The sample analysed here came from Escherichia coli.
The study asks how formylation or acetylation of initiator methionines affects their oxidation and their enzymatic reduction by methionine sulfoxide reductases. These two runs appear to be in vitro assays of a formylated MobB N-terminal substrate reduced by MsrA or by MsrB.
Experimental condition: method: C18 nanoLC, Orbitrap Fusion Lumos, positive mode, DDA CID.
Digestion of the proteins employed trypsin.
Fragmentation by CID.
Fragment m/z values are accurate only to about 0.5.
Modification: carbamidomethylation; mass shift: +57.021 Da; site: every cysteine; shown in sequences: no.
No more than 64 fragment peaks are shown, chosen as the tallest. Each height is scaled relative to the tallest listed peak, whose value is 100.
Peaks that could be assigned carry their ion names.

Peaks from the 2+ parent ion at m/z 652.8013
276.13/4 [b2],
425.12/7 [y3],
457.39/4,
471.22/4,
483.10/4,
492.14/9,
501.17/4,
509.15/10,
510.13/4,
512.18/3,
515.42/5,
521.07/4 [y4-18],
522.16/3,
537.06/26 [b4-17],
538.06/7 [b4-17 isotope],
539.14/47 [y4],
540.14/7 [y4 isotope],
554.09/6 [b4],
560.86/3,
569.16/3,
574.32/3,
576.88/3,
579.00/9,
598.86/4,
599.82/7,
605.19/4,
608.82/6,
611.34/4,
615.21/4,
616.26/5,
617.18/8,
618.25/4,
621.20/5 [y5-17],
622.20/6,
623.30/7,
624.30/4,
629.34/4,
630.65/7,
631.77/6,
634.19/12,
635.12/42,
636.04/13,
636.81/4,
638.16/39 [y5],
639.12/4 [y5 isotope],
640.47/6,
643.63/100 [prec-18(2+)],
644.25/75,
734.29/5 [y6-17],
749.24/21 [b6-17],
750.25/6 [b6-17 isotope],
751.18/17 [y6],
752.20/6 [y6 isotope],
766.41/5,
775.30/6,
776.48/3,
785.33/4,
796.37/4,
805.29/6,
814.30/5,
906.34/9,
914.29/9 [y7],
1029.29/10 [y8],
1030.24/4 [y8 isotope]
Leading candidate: QFDYLVNSM(+31.99)R (confidence 0.85)
PTMs: dioxidation on M9 | Monoisotopic mass: 1303.5867 Da | Taxon: Escherichia coli | Neutral mass: 1303.588 Da | Residues whose order the peaks leave open: Q1-F2, S8-R10